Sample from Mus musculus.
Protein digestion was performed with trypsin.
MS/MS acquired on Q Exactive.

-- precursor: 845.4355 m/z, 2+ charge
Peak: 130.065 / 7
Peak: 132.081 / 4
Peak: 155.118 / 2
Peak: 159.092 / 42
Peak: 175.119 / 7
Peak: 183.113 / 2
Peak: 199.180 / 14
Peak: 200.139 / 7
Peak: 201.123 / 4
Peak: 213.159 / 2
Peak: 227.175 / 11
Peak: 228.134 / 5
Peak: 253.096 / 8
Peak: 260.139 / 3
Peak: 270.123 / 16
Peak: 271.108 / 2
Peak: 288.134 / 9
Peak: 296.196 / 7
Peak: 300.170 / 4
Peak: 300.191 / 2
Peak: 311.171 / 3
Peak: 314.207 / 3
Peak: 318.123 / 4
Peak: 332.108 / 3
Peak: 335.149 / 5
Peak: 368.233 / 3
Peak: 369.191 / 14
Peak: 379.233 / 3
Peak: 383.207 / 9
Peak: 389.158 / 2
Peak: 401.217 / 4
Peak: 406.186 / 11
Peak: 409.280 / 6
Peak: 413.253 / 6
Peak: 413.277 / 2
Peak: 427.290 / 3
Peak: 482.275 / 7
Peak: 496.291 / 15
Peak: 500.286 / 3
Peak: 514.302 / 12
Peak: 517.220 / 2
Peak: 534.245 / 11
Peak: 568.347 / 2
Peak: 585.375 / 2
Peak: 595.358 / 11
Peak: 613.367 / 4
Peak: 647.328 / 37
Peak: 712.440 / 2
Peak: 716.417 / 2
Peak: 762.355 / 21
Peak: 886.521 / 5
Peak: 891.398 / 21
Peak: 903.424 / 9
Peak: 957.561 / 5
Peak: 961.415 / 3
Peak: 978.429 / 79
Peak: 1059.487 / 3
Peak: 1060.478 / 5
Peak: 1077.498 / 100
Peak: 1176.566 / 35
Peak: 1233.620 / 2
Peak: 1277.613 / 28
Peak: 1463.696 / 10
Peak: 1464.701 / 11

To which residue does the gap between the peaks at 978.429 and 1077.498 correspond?
A gap of 99.069 fits valine (V), residue mass 99.068.

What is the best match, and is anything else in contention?
LLWTVVSEDIQAC(+57.02)R
How sure: 0.99
Other candidates: none

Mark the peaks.
175.12 is y1; 335.15 is y2; 406.19 is y3; 534.25 is y4; 647.33 is y5; 762.36 is y6; 891.40 is y7; 978.43 is y8; 1077.50 is y9; 1176.57 is y10; 1277.61 is y11; 1463.70 is y12; 227.18 is b2; 413.25 is b3; 514.30 is b4; 613.37 is b5; 712.44 is b6; 318.12 is y2-17; 389.16 is y3-17; 517.22 is y4-17; 1059.49 is y9-18; 1060.48 is y9-17; 496.29 is b4-18; 595.36 is b5-18; 199.18 is a2; 585.38 is a5; 183.11 is int TV-18; 201.12 is int TV; 260.14 is int WT-28; 270.12 is int WT-18; 288.13 is int WT; 300.17 is int LW; 300.19 is int TVV; 332.11 is int SED; 383.21 is int LWT-18; 401.22 is int LWT; 500.29 is int LWTV; 159.09 is immonium W; 1464.70 is y12 iso1

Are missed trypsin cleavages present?
Missed sites: 0.

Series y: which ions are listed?
y1, y2, y3, y4, y5, y6, y7, y8, y9, y10, y11 and y12.